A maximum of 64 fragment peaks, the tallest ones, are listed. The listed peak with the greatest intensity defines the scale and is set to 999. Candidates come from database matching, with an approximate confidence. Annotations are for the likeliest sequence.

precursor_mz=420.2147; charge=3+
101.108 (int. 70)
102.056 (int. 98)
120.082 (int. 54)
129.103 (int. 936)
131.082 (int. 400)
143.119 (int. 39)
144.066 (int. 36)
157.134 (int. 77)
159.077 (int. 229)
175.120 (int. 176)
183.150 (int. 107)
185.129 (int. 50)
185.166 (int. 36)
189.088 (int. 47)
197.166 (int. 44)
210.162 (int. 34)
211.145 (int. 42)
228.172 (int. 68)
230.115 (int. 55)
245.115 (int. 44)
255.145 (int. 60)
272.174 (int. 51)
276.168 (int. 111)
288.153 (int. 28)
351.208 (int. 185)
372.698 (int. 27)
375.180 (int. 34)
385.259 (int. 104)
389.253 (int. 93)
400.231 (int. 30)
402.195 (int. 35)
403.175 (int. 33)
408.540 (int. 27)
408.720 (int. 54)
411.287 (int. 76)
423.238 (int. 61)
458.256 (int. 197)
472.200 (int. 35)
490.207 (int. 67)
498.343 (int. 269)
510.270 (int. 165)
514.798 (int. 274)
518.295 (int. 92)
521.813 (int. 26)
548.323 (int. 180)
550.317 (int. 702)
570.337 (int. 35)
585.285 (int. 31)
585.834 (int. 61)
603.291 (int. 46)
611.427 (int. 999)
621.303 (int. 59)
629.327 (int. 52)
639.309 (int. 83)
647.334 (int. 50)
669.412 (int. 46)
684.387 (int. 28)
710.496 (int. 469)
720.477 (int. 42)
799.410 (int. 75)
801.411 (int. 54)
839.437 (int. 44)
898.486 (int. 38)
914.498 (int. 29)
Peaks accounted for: 175.120 (y(1) +R), 276.168 (y(2) +T), 423.238 (y(3) +F), 510.270 (y(4) +S), 639.309 (y(5) +E), 839.437 (y(7) +SL), 375.180 (b(7)^2+), 621.303 (y(5)-H2O), 402.195 (b(4)-H2O), 403.175 (b(4)-NH3), 490.207 (b(5)-NH3), 245.115 (b(5)-H2O^2+), 603.291 (b(6)-NH3), 255.145 (a(3)), 102.056 (immonium E), 120.082 (immonium F)
Ranked matches: {"QGPHSLESFTR": "90%"}
Precursor error: +9.6 ppm
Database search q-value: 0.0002
Protein match: 3-hydroxyacyl-CoA dehydrogenase type-2 (DEACI_1945, A0A8S0WY48)
Taxon: Acididesulfobacillus acetoxydans
Observed mass: 1257.622 Da
Likely also present: KVLILPR [z=2] - 228.172 (b(2)), 272.174 (y(2)), 385.259 (y(3)), 498.343 (y(4)), 611.427 (y(5)), 710.496 (y(6))

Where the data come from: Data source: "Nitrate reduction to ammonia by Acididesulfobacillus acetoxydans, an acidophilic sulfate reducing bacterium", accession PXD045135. The material is from Acididesulfobacillus acetoxydans. Experimental condition: strain: DSM 29876; material: cells; medium: anoxic basal medium with glycerol and yeast extract; time: mid-exponential phase; treatment: nitrate as electron acceptor (20 mM nitrate). Protease used: trypsin. Note that the data were acquired on Orbitrap Exploris 480 with HCD fragmentation.